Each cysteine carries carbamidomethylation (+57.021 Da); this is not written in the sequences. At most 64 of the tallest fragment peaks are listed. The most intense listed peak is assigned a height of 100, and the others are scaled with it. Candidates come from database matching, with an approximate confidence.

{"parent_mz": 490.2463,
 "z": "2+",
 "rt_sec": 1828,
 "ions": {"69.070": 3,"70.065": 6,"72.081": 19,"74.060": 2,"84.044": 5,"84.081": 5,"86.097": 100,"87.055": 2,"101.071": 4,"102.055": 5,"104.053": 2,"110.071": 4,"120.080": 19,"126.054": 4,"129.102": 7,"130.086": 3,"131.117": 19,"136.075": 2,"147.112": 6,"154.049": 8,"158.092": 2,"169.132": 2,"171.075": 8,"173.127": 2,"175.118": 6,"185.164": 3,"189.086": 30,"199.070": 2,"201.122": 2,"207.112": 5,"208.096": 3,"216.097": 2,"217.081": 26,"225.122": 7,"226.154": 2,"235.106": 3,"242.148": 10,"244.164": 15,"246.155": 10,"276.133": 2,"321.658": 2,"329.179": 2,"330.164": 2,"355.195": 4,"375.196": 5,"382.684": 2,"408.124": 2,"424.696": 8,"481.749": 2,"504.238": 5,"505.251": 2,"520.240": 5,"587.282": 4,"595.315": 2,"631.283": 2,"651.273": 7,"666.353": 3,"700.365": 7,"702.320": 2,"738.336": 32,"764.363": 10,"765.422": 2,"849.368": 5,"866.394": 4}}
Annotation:
175.118 y1
246.155 y2
375.196 y3
504.238 y4
738.336 y6
866.394 y7
242.148 b2
329.179 b3
158.092 y1-NH3
849.368 y7-NH3
424.696 y7-H2O^2
225.122 b2-NH3
587.282 b5-H2O
207.112 internal SF-CO
216.097 internal QS
235.106 internal SF
84.044 imm E-H2O
86.097 imm L/I
101.071 imm Q
102.055 imm E
120.080 imm F
Candidate sequences:
* IQSFEEAR (confident, 99%)
Modifications: none | Elemental formula: C42H66N12O15 | Mass error: +1.0 ppm | Cleavages seen: 7 of 7 | Observed mass: 978.478 Da

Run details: This one is from Sparus aurata. Experimental condition: material: skin mucus; treatment: repeated net-handling. Digest: trypsin. The mass spectrometer was Q Exactive.